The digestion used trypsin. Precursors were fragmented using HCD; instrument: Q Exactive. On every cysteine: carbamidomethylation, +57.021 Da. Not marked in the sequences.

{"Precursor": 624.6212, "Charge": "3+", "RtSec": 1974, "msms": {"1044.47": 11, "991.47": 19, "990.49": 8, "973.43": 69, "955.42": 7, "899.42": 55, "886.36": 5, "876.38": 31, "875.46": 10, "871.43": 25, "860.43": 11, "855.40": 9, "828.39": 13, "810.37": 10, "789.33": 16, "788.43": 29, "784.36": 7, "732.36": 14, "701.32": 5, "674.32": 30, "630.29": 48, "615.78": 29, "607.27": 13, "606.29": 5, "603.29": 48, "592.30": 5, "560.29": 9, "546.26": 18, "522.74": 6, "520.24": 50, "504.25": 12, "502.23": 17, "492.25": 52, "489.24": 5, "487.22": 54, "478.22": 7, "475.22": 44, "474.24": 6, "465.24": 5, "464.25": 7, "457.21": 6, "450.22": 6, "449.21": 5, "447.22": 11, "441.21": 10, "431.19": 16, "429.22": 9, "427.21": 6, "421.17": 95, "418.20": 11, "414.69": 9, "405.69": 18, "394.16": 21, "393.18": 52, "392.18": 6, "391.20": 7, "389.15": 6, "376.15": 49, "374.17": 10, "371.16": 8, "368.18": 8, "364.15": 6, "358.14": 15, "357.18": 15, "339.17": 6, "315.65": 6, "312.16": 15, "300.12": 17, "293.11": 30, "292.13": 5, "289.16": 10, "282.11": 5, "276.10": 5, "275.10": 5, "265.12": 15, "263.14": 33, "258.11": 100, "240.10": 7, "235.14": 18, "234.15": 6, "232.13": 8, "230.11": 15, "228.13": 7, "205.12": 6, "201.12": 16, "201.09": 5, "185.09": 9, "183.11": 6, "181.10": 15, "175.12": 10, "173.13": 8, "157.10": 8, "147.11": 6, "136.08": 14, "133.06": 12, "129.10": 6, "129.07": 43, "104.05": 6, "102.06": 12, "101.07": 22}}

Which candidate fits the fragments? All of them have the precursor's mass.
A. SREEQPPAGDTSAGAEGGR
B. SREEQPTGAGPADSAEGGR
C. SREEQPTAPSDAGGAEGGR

Answer: C

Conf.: almost certain
Peaks accounted for: {"y11": 973.43, "b8": 899.42, "y11^2+": 487.22, "y7": 603.29, "b5": 630.29, "y10": 876.38, "y8": 674.32, "a8": 871.43, "imm(Q)": 101.07, "b7-18^2+": 405.69, "y6": 546.26, "int(PSD)": 300.12, "b4": 502.23, "int(TAPS)": 357.18, "b7": 828.39, "imm(E)": 102.06, "y4": 418.20, "y12": 1044.47, "b8-18^2+": 441.21, "b7-18": 810.37, "y3": 289.16, "y1": 175.12, "b7^2+": 414.69, "int(APSD)": 371.16, "y11-18^2+": 478.22, "y11-18": 955.42, "y12^2+": 522.74, "b5^2+": 315.65, "b8^2+": 450.22, "y5": 489.24, "int(PSD-18)": 282.11}
Likely interfering peptide: QEMQEVQNSR (2+, m/z 624.79): b2 258.11, b3 389.15, y4 504.25, y6 732.36, y7 860.43